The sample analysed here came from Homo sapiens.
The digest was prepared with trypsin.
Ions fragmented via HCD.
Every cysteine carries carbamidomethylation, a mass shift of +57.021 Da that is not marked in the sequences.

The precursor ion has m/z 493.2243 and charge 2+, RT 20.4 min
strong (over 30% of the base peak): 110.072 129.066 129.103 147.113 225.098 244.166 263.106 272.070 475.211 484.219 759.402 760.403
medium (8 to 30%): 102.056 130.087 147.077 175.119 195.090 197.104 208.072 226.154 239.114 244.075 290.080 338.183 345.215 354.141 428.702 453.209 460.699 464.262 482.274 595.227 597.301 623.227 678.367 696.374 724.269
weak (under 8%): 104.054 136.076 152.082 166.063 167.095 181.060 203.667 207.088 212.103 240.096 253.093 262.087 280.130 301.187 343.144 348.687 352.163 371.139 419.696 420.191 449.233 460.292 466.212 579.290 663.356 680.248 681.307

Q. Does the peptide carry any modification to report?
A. No, there is none to report.

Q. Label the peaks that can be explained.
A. 102.06 -> a1 | 110.07 -> H immonium | 129.10 -> y1-H2O | 130.09 -> y1-NH3 | 147.11 -> y1 | 225.10 -> internal DH-CO | 226.15 -> y2-H2O | 239.11 -> internal HT | 244.17 -> y2 | 253.09 -> internal DH | 262.09 -> a2 | 272.07 -> b2-H2O | 290.08 -> b2 | 345.22 -> y3 | 348.69 -> y6 2+ | 352.16 -> internal VDH | 354.14 -> internal DHT | 371.14 -> b3-H2O | 419.70 -> y7-H2O 2+ | 420.19 -> y7-NH3 2+ | 428.70 -> y7 2+ | 453.21 -> internal VDHT | 464.26 -> y4-H2O | 482.27 -> y4 | 484.22 -> parent-H2O 2+ | 579.29 -> y5-H2O | 597.30 -> y5 | 623.23 -> b5-H2O | 678.37 -> y6-H2O | 696.37 -> y6 | 724.27 -> b6-H2O

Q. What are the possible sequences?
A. ECVDHTPK
P(correct): 0.99

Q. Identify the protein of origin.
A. Glutathione S-transferase omega-1 (GSTO1, P78417), residues 191 to 198.